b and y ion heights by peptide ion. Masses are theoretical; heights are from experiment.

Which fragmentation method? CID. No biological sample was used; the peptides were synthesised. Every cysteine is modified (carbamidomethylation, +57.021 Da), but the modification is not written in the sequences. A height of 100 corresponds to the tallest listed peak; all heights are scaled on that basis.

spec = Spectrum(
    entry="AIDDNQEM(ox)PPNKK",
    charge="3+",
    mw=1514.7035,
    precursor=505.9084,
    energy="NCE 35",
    peak_mz=np.array([147.113, 185.128, 275.208, 292.182, 300.155, 365.699, 389.251, 415.182, 430.221, 486.303, 494.250, 529.225, 551.271, 583.356, 608.785, 657.284, 685.306, 722.840, 730.392, 786.326, 859.434, 933.362]),
    relInt=np.array([1, 100, 1, 8, 13, 7, 1, 3, 9, 5, 30, 1, 45, 9, 56, 44, 2, 60, 4, 2, 1, 3]),
    label=["y1", "b2", "y2", "y5(2+)", "b3", "y6(2+)", "y3", "b4", "y7(2+)", "y4", "y8(2+)", "b5", "y9(2+)", "y5", "y10(2+)", "b6", "b12(2+)", "y12(2+)", "y6", "b7", "y7", "b8"]
)

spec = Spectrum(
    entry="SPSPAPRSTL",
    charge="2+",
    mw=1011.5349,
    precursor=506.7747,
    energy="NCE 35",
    peak_mz=np.array([185.092, 233.150, 272.124, 287.171, 320.182, 322.690, 369.177, 371.216, 390.704, 414.732, 440.214, 441.227, 463.259, 476.283, 537.267, 573.336, 644.373, 693.368, 741.425, 780.400, 828.457, 881.448, 925.510]),
    relInt=np.array([22, 1, 14, 3, 1, 7, 1, 44, 1, 100, 9, 12, 17, 2, 1, 65, 17, 1, 87, 1, 27, 2, 1]),
    label=["b2", "y2", "b3", "y5(2+)", "y3", "y6(2+)", "b4", "y7(2+)", "b8(2+)", "y8(2+)", "b5", "b9(2+)", "y9(2+)", "y4", "b6", "y5", "y6", "b7", "y7", "b8", "y8", "b9", "y9"]
)

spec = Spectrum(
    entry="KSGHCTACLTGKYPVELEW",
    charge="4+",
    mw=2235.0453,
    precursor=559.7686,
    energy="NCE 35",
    peak_mz=np.array([190.753, 205.097, 216.134, 224.436, 273.156, 334.140, 336.150, 339.153, 371.669, 372.836, 410.215, 434.541, 447.224, 451.684, 488.896, 521.247, 532.277, 554.269, 570.245, 576.266, 587.261, 597.284, 611.311, 651.308, 655.306, 671.293, 674.313, 675.335, 703.324, 732.840, 742.330, 772.388, 781.366, 783.387, 830.900, 833.911, 895.422, 902.361, 935.451, 951.964, 982.456, 1015.445, 1016.485, 1120.567, 1173.514, 1464.672]),
    relInt=np.array([1, 100, 1, 1, 1, 21, 2, 2, 3, 12, 6, 5, 11, 11, 13, 9, 6, 4, 3, 5, 9, 98, 3, 6, 3, 5, 9, 4, 42, 12, 3, 11, 2, 2, 17, 1, 51, 1, 3, 25, 1, 1, 1, 1, 1, 1]),
    label=["b5(3+)", "y1", "b2", "b6(3+)", "b3", "y2", "b6(2+)", "b9(3+)", "b7(2+)", "b10(3+)", "b4", "b12(3+)", "y3", "b8(2+)", "b13(3+)", "b14(3+)", "y8(2+)", "b15(3+)", "b5", "y4", "b11(2+)", "b16(3+)", "y10(2+)", "b12(2+)", "y16(3+)", "b6", "y17(3+)", "y5", "y18(3+)", "b13(2+)", "b7", "y6", "b14(2+)", "y13(2+)", "b15(2+)", "y14(2+)", "b16(2+)", "b8", "y7", "b17(2+)", "y16(2+)", "b9", "b18(2+)", "y9", "b11", "b13"]
)

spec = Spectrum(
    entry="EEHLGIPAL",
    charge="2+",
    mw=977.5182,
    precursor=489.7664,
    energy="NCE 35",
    peak_mz=np.array([132.102, 203.139, 255.121, 259.092, 300.192, 340.174, 360.724, 388.701, 396.151, 413.276, 424.219, 470.297, 509.235, 566.257, 583.381, 679.341, 720.440, 776.394, 847.431, 849.483]),
    relInt=np.array([1, 4, 1, 1, 100, 1, 1, 8, 1, 1, 24, 1, 2, 1, 1, 80, 1, 2, 14, 1]),
    label=["y1", "y2", "b4(2+)", "b2", "y3", "b6(2+)", "y7(2+)", "b7(2+)", "b3", "y4", "b8(2+)", "y5", "b4", "b5", "y6", "b6", "y7", "b7", "b8", "y8"]
)

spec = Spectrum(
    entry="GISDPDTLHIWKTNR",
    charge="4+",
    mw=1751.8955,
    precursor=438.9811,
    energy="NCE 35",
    peak_mz=np.array([145.085, 171.113, 173.440, 175.119, 195.608, 235.466, 258.145, 273.161, 289.162, 318.847, 352.696, 356.542, 373.172, 390.210, 390.224, 409.238, 428.567, 455.238, 460.918, 468.725, 477.767, 499.260, 518.305, 526.935, 528.271, 534.309, 565.965, 584.833, 585.251, 618.306, 642.346, 690.873, 704.384, 748.386, 799.383, 817.468, 848.444, 1067.611, 1235.605]),
    relInt=np.array([1, 21, 1, 1, 1, 1, 2, 1, 1, 2, 1, 1, 3, 9, 9, 1, 1, 4, 100, 1, 4, 14, 1, 1, 4, 1, 1, 3, 3, 1, 1, 20, 1, 1, 1, 1, 1, 1, 1]),
    label=["y2(2+)", "b2", "y4(3+)", "y1", "y3(2+)", "y5(3+)", "b3", "y6(3+)", "y2", "y7(3+)", "y5(2+)", "y8(3+)", "b4", "y3", "y9(3+)", "y6(2+)", "y10(3+)", "b12(3+)", "y11(3+)", "b9(2+)", "y7(2+)", "y12(3+)", "y4", "b14(3+)", "y13(3+)", "y8(2+)", "y14(3+)", "y9(2+)", "b6", "b11(2+)", "y10(2+)", "y11(2+)", "y5", "y12(2+)", "b8", "y6", "y14(2+)", "y8", "b11"]
)

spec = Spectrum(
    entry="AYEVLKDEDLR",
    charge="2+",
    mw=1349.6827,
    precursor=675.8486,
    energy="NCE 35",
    peak_mz=np.array([235.108, 288.203, 324.153, 352.703, 364.150, 388.201, 403.230, 410.216, 463.219, 494.277, 532.251, 532.273, 558.798, 576.303, 588.793, 640.330, 647.299, 704.398, 775.394, 819.425, 888.479, 948.467, 987.547, 1063.494, 1116.589, 1176.578]),
    relInt=np.array([7, 85, 1, 1, 11, 1, 2, 1, 11, 6, 11, 11, 5, 8, 1, 5, 24, 2, 27, 11, 25, 5, 6, 100, 3, 1]),
    label=["b2", "y2", "y5(2+)", "b6(2+)", "b3", "y6(2+)", "y3", "b7(2+)", "b4", "y8(2+)", "b9(2+)", "y4", "y9(2+)", "b5", "b10(2+)", "y10(2+)", "y5", "b6", "y6", "b7", "y7", "b8", "y8", "b9", "y9", "b10"]
)

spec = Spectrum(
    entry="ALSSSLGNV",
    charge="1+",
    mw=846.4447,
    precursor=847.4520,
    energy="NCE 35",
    peak_mz=np.array([272.160, 289.151, 359.193, 402.235, 446.225, 489.267, 559.309, 576.299, 616.330, 663.331, 730.373, 776.415]),
    relInt=np.array([7, 5, 5, 29, 20, 32, 70, 25, 27, 75, 100, 28]),
    label=["b3", "y3", "b4", "y4", "b5", "y5", "b6", "y6", "b7", "y7", "b8", "y8"]
)